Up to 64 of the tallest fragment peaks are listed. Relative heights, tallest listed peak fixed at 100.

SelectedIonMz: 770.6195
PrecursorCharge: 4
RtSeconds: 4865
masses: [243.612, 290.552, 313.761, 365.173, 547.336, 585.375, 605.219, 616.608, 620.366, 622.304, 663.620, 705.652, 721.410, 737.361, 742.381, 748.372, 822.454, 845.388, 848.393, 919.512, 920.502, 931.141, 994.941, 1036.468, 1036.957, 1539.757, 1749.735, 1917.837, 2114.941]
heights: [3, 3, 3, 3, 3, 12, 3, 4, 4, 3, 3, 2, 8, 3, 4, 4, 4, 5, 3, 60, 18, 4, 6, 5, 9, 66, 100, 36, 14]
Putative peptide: TKDNEWAVYTHDSSDPAATAPTTASTTLK, probability 0.90
Elemental formula: C132H203N35O50; Precursor error: +2.3 ppm; Matched intensity: 61%; Precursor neutral mass: 3078.449 Da
Ions assigned: y6 (620.366) | b18+++ (663.620) | y7 (721.410) | y8 (822.454) | b7 (845.388) | y9 (919.512) | b18++ (994.941) | b19-H2O++ (1036.468) | b19-NH3++ (1036.957) | b15 (1749.735) | b17 (1917.837)

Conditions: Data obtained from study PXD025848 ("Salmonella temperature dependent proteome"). Sample from Salmonella enterica subsp. enterica serovar Typhimurium str. 14028S. Sample details: strain: 14028s (NCTC 12023); genotype: wild type; material: whole cell lysate; treatment: growth temperature 20 °C; medium: LB medium. The enzyme used for digestion was trypsin. What were the spectra measured on? Q Exactive.